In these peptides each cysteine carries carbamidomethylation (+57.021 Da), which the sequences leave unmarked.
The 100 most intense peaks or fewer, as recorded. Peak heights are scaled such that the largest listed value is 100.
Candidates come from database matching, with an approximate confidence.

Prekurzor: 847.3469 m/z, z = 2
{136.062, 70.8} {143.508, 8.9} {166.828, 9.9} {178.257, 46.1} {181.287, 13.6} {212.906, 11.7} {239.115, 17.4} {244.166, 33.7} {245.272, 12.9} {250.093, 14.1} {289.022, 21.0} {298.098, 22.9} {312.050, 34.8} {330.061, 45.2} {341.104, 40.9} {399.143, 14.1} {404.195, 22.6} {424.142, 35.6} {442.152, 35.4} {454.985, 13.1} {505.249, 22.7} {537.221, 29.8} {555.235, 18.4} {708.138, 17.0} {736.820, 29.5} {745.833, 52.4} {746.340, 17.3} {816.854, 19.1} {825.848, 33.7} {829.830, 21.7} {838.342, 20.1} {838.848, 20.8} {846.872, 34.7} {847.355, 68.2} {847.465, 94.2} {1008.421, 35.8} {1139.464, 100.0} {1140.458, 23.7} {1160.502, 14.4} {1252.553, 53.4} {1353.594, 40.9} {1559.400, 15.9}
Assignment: [Carbamyl]-CHTIMNCTQTCPK (0.90)
Chemical formula: C65H108N22O23S4
Backbone bonds with an ion: 8 of 12
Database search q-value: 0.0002
From protein: Succinate dehydrogenase [ubiquinone] iron-sulfur subunit, mitochondrial (Sdhb, Q9CQA3)
Position in protein: 245-257
Species: Mus musculus
Residues whose order the peaks leave open: N6-Q9, P12-K13
Fragment annotation: 239.12 = HT internal; 244.17 = y2; 341.10 = b2; 404.20 = y3; 424.14 = b3-H2O; 442.15 = b3; 505.25 = y4; 537.22 = b4-H2O; 555.24 = b4; 736.82 = y12-H2O++; 745.83 = y12++; 746.34 = y12++ isotope; 838.34 = precursor-H2O++; 838.85 = precursor-H2O++ isotope; 847.36 = precursor++; 1008.42 = y8; 1139.46 = y9; 1140.46 = y9 isotope; 1252.55 = y10; 1353.59 = y11

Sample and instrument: The sample originates from Mus musculus. The study profiles the protein composition of 80S monosomes purified from nine adult mouse tissues to look for tissue-specific ribosome heterogeneity. It also profiles testes at 1, 2, 3 and 4 weeks after birth to follow ribosome composition during testis development. Sample conditions: material: kidney; time: adult; extract: 80S ribosome (monosome) proteins. The protein sample was treated with trypsin for digestion. Instrument: Orbitrap Fusion Lumos (fragmentation by HCD).